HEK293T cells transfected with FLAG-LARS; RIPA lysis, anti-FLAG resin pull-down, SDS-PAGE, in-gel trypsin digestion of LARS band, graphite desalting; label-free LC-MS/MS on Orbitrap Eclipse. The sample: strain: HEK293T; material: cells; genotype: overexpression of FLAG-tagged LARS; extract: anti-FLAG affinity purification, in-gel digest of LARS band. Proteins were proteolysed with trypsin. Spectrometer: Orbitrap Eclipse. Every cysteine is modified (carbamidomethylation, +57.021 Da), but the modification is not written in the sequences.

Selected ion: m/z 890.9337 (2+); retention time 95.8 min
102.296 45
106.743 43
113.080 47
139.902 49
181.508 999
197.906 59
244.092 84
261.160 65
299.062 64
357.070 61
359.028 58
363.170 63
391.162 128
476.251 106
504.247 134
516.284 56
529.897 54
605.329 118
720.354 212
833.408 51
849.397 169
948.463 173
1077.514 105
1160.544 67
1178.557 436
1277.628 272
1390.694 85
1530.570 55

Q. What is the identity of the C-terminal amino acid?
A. K, that is, lysine.

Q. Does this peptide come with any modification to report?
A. Yes, this peptide has deamidation on N11.

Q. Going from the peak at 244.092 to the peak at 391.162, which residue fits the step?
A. Taking the difference yields 147.070, in agreement with phenylalanine (F), residue mass 147.068.

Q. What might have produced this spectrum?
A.
* GADFLVTEVEN[+0.9840]GGSLGSK (0.98)

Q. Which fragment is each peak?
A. 605.329: y7, 720.354: y8, 849.397: y9, 948.463: y10, 1077.514: y11, 1178.557: y12, 1277.628: y13, 1390.694: y14, 244.092: b3, 391.162: b4, 504.247: b5, 833.408: b8, 1160.544: y12-H2O, 363.170: a4, 476.251: a5, 261.160: int FL